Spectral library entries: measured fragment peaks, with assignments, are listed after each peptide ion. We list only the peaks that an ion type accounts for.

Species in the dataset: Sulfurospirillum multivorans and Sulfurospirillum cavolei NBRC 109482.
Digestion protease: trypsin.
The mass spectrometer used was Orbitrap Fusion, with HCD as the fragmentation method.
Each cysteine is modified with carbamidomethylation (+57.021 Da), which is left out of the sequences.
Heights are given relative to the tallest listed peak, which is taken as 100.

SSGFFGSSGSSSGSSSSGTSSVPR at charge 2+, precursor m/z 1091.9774
120.081	23	immonium F
175.071	5	b2
175.119	10	y1
177.102	4	int GF-CO
205.097	4	int GF
214.082	16	b3-H2O
232.093	14	b3
255.145	5	y2-NH3
272.172	100	y2
274.119	4	int SGF-H2O
292.129	10	int SGF
351.166	36	a4
361.150	12	b4-H2O
371.240	13	y3
379.161	25	b4
409.187	3	int GFFG
439.197	4	int SGFF
458.272	13	y4
498.235	15	a5
508.219	10	b5-H2O
526.230	10	b5
545.304	23	y5
555.257	5	a6
565.241	11	b6-H2O
583.253	6	b6
642.289	4	a7
646.352	7	y6
652.273	9	b7-H2O
670.283	5	b7
703.374	22	y7
739.302	6	b8-H2O
757.310	3	b8
790.406	22	y8
796.327	6	b9-H2O
814.338	3	b9
829.364	4	y19 2+
829.869	5	y19 2+ M+1
877.438	22	y9
883.360	5	b10-H2O
893.896	8	y20-H2O 2+
901.369	4	b10
902.902	18	y20 2+
964.470	29	y10
1051.501	18	y11
1057.420	4	b12-H2O
1075.432	3	b12
1082.970	6	parent-H2O 2+
1108.523	34	y12
1195.555	36	y13
1264.578	3	y14-H2O
1282.587	37	y14
1351.611	3	y15-H2O
1369.620	20	y15
1408.633	3	y16-H2O
1426.641	37	y16
1495.662	3	y17-H2O
1513.673	29	y17
1600.706	13	y18
1639.724	3	y19-H2O
1657.726	28	y19
1804.793	7	y20
Confidence in the match: 0.99

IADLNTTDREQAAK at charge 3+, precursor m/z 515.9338
129.102	13	y1-H2O
130.086	8	y1-NH3
147.113	18	y1
157.134	38	a2
185.129	23	b2
187.071	2	int AD
200.139	3	y2-H2O
201.123	13	y2-NH3
216.098	2	int NT
218.150	14	y2
228.134	3	int LN
229.118	5	int DL
289.187	8	y3
300.155	12	b3
343.161	2	int DLN
399.236	1	y4-H2O
400.219	1	y4-NH3
414.198	1	int ADLN
417.246	3	y4
444.209	1	int DLNT
459.736	2	y8 2+
510.260	6	y9 2+
546.289	1	y5
558.276	2	y10-H2O 2+
558.768	4	y10-NH3 2+
567.281	20	y10 2+
614.819	2	y11-H2O 2+
615.310	3	y11-NH3 2+
623.824	35	y11 2+
629.310	1	b11 2+
672.332	4	y12-H2O 2+
672.826	6	y12-NH3 2+
681.337	83	y12 2+
702.390	8	y6
707.851	5	y13-H2O 2+
708.346	7	y13-NH3 2+
716.856	100	y13 2+
817.418	4	y7
900.453	1	y8-H2O
901.437	2	y8-NH3
918.465	9	y8
1001.502	2	y9-H2O
1002.488	1	y9-NH3
1019.513	8	y9
1116.529	4	y10-NH3
1133.556	8	y10
Confidence in the match: 0.99

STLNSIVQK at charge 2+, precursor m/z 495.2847
129.102	14	y1-H2O
130.086	10	y1-NH3
147.113	23	y1
161.092	52	a2
171.076	18	b2-H2O
173.128	3	int SI-CO
183.113	3	int SI-H2O
187.144	19	int TL-CO
189.087	51	b2
197.128	4	int TL-H2O
200.139	3	int LN-CO
201.123	5	int SI
202.082	5	int NS
213.160	2	int IV
215.139	6	int TL
228.134	22	int LN
257.161	15	y2-H2O
258.145	26	y2-NH3
275.171	32	y2
284.160	25	b3-H2O
297.156	9	int LNS-H2O
300.192	3	int SIV
302.171	2	b3
315.166	23	int LNS
329.182	1	int TLN
341.218	2	int IVQ
357.213	2	y3-NH3
374.240	40	y3
392.241	2	y7-H2O 2+
392.730	2	y7-NH3 2+
398.203	3	b4-H2O
401.245	3	y7 2+
414.235	11	int NSIV
416.214	2	b4
428.250	6	int LNSI
485.236	3	b5-H2O
486.280	6	parent-H2O 2+
487.324	12	y4
503.246	2	b5
556.345	2	y5-H2O
557.329	1	y5-NH3
574.356	46	y5
598.319	2	b6-H2O
670.389	5	y6-H2O
671.372	19	y6-NH3
688.399	100	y6
783.474	3	y7-H2O
784.456	12	y7-NH3
801.483	79	y7
902.531	3	y8
Confidence in the match: 0.99